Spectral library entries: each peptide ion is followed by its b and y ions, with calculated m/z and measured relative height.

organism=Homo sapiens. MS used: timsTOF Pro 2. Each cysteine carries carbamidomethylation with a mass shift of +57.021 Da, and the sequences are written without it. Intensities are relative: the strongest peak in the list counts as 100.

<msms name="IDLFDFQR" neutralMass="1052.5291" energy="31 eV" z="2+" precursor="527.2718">
<moz>342.20 450.25 565.27 712.34 825.43 940.45</moz>
<abundance>30 85 65 96 100 75</abundance>
<ion>"b3" "y3" "y4" "y5" "y6" "y7"</ion>
</msms>

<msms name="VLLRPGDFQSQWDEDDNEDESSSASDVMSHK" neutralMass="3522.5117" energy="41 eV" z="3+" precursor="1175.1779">
<moz>601.31 714.38 751.45 771.89 961.44 1141.93 1241.66 1508.62</moz>
<abundance>61 100 55 63 64 78 78 7</abundance>
<ion>"y5" "b12 2+" "b7" "b13 2+" "y9" "y20 2+" "b11" "y14"</ion>
</msms>

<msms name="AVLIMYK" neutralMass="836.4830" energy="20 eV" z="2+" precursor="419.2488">
<moz>310.18 441.22 554.30 667.38 691.38 766.45</moz>
<abundance>48 48 37 100 33 49</abundance>
<ion>"y2" "y3" "y4" "y5" "b6" "y6"</ion>
</msms>

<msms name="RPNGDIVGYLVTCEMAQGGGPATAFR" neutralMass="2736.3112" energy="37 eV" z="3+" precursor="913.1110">
<moz>322.19 331.68 368.20 393.22 486.75 494.27 540.25 543.29 582.28 592.82 643.35 653.34 662.36 719.38 752.40 776.40 777.35 787.89 809.43 833.43 853.41 888.92 952.95 961.48 972.49 981.46 993.46 1032.52 1038.49 1085.57 1122.53 1163.56 1173.05 1184.64 1292.61 1445.72</moz>
<abundance>56 71 53 100 60 50 33 77 40 42 34 37 51 56 18 46 47 33 45 98 46 77 47 34 60 31 26 86 70 13 49 19 66 19 26 19</abundance>
<ion>"y2" "y6 2+" "b3" "y3" "b9 2+" "y4" "b5" "b10 2+" "y12 2+" "b11 2+" "b12 2+" "b6" "y6" "y7" "b7" "y8" "y15 2+" "b14 2+" "b8" "y9" "b15 2+" "b16 2+" "b17 2+" "y10" "b9" "b18 2+" "y19 2+" "y11" "b20 2+" "b10" "b22 2+" "y12" "b23 2+" "b11" "y13" "b13"</ion>
</msms>

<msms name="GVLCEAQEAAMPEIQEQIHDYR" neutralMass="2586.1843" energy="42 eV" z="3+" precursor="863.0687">
<moz>338.18 453.21 559.25 590.27 630.29 703.35 714.35 758.35 779.87 815.39 831.41 958.43 960.45 1088.51 1159.51 1330.64</moz>
<abundance>45 46 21 30 38 35 100 18 18 31 54 28 24 43 40 24</abundance>
<ion>"y2" "y3" "b5" "y4" "b6" "y5" "y11 2+" "b7" "y12 2+" "y13 2+" "y6" "b9" "y7" "y8" "y19 2+" "y10"</ion>
</msms>

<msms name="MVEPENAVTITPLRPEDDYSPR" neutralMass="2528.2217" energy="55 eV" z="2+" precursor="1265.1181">
<moz>522.27 637.29 870.40 1247.60 1344.65</moz>
<abundance>61 65 100 91 12</abundance>
<ion>"y4" "y5" "b8" "y10" "y11"</ion>
</msms>

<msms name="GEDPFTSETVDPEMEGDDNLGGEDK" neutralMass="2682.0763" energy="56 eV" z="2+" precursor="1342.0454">
<moz>448.20 505.23 546.22 618.31 647.27 734.30 863.34 962.41 1063.46 1178.48 1620.63</moz>
<abundance>80 45 60 88 41 77 78 91 37 100 93</abundance>
<ion>"y4" "y5" "b5" "y6" "b6" "b7" "b8" "y9" "b10" "b11" "y15"</ion>
</msms>

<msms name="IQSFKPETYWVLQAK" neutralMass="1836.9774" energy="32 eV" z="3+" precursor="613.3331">
<moz>329.18 459.29 558.36 617.83 744.44 755.41 798.92 862.95 907.50 931.49 1234.65</moz>
<abundance>55 44 60 100 19 50 57 67 53 27 22</abundance>
<ion>"b3" "y4" "y5" "y10 2+" "y6" "y12 2+" "y13 2+" "y14 2+" "y7" "b8" "y10"</ion>
</msms>

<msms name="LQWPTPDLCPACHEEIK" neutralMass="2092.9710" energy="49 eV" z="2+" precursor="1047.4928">
<moz>428.23 518.28 626.33 655.34 815.37 983.46 1111.52 1143.49 1256.58 1371.60 1666.76</moz>
<abundance>81 77 37 67 84 100 8 47 55 67 7</abundance>
<ion>"b3" "y4" "b5" "y5" "y6" "y8" "b9" "y9" "y10" "y11" "y14"</ion>
</msms>

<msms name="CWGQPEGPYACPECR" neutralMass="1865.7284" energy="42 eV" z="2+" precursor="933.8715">
<moz>347.12 404.14 532.20 561.24 721.28 758.29 792.31 912.37 1052.43 1075.43 1109.45 1306.50 1335.55 1520.63</moz>
<abundance>100 56 83 54 54 50 47 52 34 43 46 45 34 54</abundance>
<ion>"b2" "b3" "b4" "y4" "y5" "b6" "y6" "b8" "y8" "b9" "y9" "b11" "y11" "y13"</ion>
</msms>

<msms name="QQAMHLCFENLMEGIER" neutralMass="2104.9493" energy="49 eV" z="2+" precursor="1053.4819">
<moz>328.16 459.20 474.27 596.26 709.35 734.35 847.43 1016.44 1090.52 1237.59</moz>
<abundance>67 21 79 49 63 53 26 100 41 46</abundance>
<ion>"b3" "b4" "y4" "b5" "b6" "y6" "y7" "b8" "y9" "y10"</ion>
</msms>

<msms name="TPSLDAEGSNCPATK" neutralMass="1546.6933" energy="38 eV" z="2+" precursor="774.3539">
<moz>248.16 286.14 319.20 399.22 416.25 514.25 576.28 585.29 690.32 714.33 771.35 834.38 963.42 972.43 1034.46 1132.46 1149.48 1229.51 1262.57 1349.60</moz>
<abundance>77 47 80 48 65 55 100 58 32 32 46 36 22 35 57 49 36 22 28 15</abundance>
<ion>"y2" "b3" "y3" "b4" "y4" "b5" "y5" "b6" "y6" "b7" "b8" "y8" "y9" "b10" "y10" "b11" "y11" "b12" "y12" "y13"</ion>
</msms>

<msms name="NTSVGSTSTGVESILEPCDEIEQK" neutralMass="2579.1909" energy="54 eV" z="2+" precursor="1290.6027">
<moz>546.25 761.37 835.38 921.40 991.47 1018.45 1147.49 1260.58 1373.66 1433.71 1562.75</moz>
<abundance>24 77 61 26 59 100 50 19 44 14 22</abundance>
<ion>"b6" "y6" "b9" "y7" "b11" "y8" "y9" "y10" "y11" "b15" "b16"</ion>
</msms>

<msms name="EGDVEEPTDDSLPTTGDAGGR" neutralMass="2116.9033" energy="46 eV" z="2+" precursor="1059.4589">
<moz>302.10 360.20 401.17 530.21 532.25 633.30 659.25 734.34 831.40 944.48 1031.51 1087.41 1146.54 1261.57 1287.52 1459.67 1588.71</moz>
<abundance>43 57 71 9 76 41 57 32 100 32 60 66 19 32 71 45 32</abundance>
<ion>"b3" "y4" "b4" "b5" "y6" "y7" "b6" "y8" "y9" "y10" "y11" "b10" "y12" "y13" "b12" "y15" "y16"</ion>
</msms>